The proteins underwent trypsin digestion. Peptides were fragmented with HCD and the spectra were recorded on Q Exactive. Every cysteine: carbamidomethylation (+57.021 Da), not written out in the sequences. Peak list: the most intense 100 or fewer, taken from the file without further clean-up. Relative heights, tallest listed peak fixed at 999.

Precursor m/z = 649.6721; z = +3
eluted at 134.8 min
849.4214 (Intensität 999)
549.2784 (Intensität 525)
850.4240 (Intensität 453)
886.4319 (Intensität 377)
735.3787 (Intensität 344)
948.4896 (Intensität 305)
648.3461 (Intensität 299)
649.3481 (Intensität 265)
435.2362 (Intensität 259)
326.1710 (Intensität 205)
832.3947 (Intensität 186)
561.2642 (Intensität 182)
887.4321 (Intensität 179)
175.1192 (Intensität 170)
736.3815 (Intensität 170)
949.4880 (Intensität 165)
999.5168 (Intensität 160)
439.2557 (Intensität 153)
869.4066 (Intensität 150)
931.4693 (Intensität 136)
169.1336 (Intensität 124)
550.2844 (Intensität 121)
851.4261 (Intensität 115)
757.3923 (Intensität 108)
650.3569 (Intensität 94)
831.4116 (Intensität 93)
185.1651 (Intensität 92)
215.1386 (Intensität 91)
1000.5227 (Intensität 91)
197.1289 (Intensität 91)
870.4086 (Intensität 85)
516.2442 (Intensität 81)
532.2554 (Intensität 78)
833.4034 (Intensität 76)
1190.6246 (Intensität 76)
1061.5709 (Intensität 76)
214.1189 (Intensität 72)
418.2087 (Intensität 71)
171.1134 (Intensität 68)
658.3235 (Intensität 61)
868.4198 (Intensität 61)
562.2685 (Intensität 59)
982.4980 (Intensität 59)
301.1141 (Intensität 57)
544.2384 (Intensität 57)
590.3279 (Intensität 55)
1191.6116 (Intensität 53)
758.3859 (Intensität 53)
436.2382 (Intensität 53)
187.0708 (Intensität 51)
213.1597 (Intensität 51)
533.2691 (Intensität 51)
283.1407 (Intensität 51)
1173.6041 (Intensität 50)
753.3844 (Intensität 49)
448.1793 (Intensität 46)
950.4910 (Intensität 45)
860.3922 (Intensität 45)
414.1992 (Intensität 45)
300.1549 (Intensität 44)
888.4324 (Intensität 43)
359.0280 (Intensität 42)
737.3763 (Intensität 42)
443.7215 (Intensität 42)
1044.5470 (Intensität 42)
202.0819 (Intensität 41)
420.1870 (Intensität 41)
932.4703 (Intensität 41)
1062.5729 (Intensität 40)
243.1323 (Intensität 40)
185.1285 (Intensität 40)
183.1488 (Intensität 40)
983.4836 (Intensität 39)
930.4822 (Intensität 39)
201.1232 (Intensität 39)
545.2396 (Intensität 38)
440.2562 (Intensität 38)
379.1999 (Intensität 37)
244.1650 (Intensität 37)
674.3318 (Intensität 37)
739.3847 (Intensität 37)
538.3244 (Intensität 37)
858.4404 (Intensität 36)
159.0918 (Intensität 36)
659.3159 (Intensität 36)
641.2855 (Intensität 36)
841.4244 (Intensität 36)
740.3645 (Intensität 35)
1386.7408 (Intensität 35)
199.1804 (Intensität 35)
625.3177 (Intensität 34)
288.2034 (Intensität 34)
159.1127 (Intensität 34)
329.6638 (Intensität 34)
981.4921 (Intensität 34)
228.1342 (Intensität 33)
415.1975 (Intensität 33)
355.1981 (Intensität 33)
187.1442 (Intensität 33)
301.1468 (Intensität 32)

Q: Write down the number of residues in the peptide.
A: 17 amino acid residues.

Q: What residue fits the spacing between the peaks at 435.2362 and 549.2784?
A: Gap: 114.0422 | Match: asparagine (N) | Residue mass: 114.0429

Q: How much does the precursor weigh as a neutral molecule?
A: Taking the proton mass 1.00728 off the m/z and then multiplying by 3 gives 1945.994 Da.

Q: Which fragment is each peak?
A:
y1: 175.12
y3: 435.24
y4: 549.28
y6: 735.38
y7: 849.42
y8: 948.49
y9: 1061.57
y10: 1190.62
y12: 1386.74
b2: 171.11
b3: 300.15
b4: 414.20
b5: 561.26
b6: 658.32
b7: 757.39
b8: 886.43
b9: 999.52
y3-NH3: 418.21
y4-NH3: 532.26
y7-H2O: 831.41
y7-NH3: 832.39
y8-H2O: 930.48
y8-NH3: 931.47
y9-NH3: 1044.55
b5-NH3: 544.24
b7-H2O: 739.38
b7-NH3: 740.36
b8-H2O: 868.42
b8-NH3: 869.41
b9-NH3: 982.50
a5: 533.27
a8: 858.44
internal PV-CO: 169.13
internal IV-CO: 185.17
internal GE: 187.07
internal PV: 197.13
internal NS: 202.08
internal IV: 213.16
internal VN: 214.12
internal EI-CO: 215.14
internal EI: 243.13
internal GEN: 301.11
internal PVE: 326.17
internal NSVN: 415.20
internal PVEI: 439.26
internal PVEIV: 538.32
y3 isotope: 436.24
internal PVEI isotope: 440.26
b5-NH3 isotope: 545.24
y4 isotope: 550.28
b5 isotope: 562.27
y6 isotope: 736.38
y7-NH3 isotope: 833.40
y7 isotope: 850.42
y7 2nd isotope: 851.43
b8-NH3 isotope: 870.41
b8 isotope: 887.43
b8 2nd isotope: 888.43
y8-NH3 isotope: 932.47
y8 isotope: 949.49
y8 2nd isotope: 950.49
b9 isotope: 1000.52
y9 isotope: 1062.57

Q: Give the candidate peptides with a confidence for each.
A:
1. IGENFPVEIVNSVNPYR	0.99